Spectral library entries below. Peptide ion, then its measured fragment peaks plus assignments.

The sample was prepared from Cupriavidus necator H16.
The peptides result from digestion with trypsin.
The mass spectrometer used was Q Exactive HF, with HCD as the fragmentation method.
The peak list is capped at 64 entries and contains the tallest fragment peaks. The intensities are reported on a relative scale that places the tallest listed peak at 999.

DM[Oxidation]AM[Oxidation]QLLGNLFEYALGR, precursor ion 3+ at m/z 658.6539
136.076	134	Y immonium
172.072	83	internal-GN
175.119	110	y1
182.045	102	?
200.140	71	internal-NL-CO
228.135	35	internal-NL
232.141	171	y2
233.165	43	?
240.134	79	?
241.155	42	?
249.124	72	internal-FE-CO
263.070	121	b2
269.150	49	?
276.167	39	?
277.118	110	internal-FE
285.156	119	internal-LGN
334.107	74	b3
345.225	178	y3
347.139	65	internal-AM[Oxidation]Q
347.648	48	?
361.646	87	?
387.202	64	?
416.261	267	y4
418.187	56	?
476.247	81	y8-NH3^2
481.142	101	b4
498.169	59	?
528.263	39	?
547.240	133	?
560.263	91	?
579.325	641	y5
583.287	101	?
589.330	70	?
592.292	143	?
609.201	226	b5
660.316	103	?
660.370	60	?
690.358	96	y6-H2O
694.289	46	a6
704.273	40	b6-H2O
705.258	51	b6-NH3
708.368	778	y6
722.285	343	b6
724.281	48	?
731.405	78	?
734.456	45	?
759.392	115	?
771.371	60	b7-CH4SO
835.368	146	b7
846.433	115	?
855.436	999	y7
892.389	56	b8
942.435	44	b9-CH4SO
968.521	123	y8
974.490	73	?
989.409	48	b9-NH3
1006.434	121	b9
1045.528	36	?
1055.520	46	b10-CH4SO
1082.560	56	y9
1119.518	89	b10
1122.559	63	y10-NH3
1139.584	213	y10
1252.671	45	y11
Posterior probability: 99%

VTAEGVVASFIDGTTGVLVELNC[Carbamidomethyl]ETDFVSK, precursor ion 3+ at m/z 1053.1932
229.118	130	internal-ID
234.145	848	y2
254.150	143	b3-H2O
258.145	81	internal-VAS
333.213	301	y3
342.203	145	internal-LVE
357.178	94	internal-ELN
401.202	133	b4
430.229	81	a5
440.214	217	b5-H2O
456.247	102	internal-VELN
458.225	285	b5
480.282	347	y4
529.299	190	a6
539.282	292	b6-H2O
557.293	663	b6
595.308	213	y5
610.313	83	?
626.312	79	?
628.321	133	?
638.351	138	b7-H2O
644.324	125	?
656.361	334	b7
696.357	262	y6
706.855	107	?
709.388	112	b8-H2O
715.861	120	?
727.398	246	b8
744.373	295	?
773.384	98	?
791.396	73	?
796.421	133	b9-H2O
802.911	82	?
803.415	123	?
814.438	109	b9
825.399	243	y7
872.438	75	?
931.453	133	?
943.489	151	b10-H2O
949.465	106	?
961.499	96	b10
985.429	448	y8
991.508	73	?
1030.515	76	?
1048.534	91	?
1074.584	101	b11
1082.448	142	y9-NH3
1099.472	977	y9
1161.624	75	?
1189.609	70	b12
1195.528	71	y10-NH3
1212.557	646	y10
1323.588	141	y11-H2O
1324.579	162	y11-NH3
1329.667	75	b14-H2O
1341.600	999	y11
1440.668	685	y12
1487.733	125	b16-H2O
1505.751	145	b16
1553.752	513	y13
1604.822	105	b17
1709.841	130	y15
1710.847	149	y15 13C
1810.894	69	y16
Posterior probability: 99%